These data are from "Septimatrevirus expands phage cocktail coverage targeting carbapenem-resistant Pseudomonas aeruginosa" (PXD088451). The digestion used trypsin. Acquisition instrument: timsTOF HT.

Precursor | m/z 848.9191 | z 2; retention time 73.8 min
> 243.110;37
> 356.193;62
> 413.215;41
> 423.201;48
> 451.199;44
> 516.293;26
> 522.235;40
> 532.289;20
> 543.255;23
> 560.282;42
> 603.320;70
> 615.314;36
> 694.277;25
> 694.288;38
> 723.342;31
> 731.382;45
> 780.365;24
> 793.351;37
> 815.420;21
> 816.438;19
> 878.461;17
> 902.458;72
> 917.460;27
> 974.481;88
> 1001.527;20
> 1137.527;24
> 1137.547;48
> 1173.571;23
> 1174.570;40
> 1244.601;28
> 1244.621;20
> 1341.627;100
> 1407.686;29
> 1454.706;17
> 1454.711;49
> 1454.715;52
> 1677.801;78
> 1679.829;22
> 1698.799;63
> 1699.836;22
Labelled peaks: 516.29 = y5; 603.32 = y6 +S; 731.38 = y7 +Q; 917.46 = y8 +W; 974.48 = y9 +G; 1137.55 = y10 +Y; 1341.63 = y12 +GF; 1454.72 = y13 +I; 243.11 = b2 +[Carbamidomethyl]-NA; 356.19 = b3 +I; 413.22 = b4 +G; 560.28 = b5 +F; 723.34 = b6 +Y; 780.37 = b7 +G; 543.26 = b5-NH3; 532.29 = a5
Peptide matches:
#1 [Carbamidomethyl]-NAIGFYGWQSGLGNR - 0.75
Observed mass: 1695.824 Da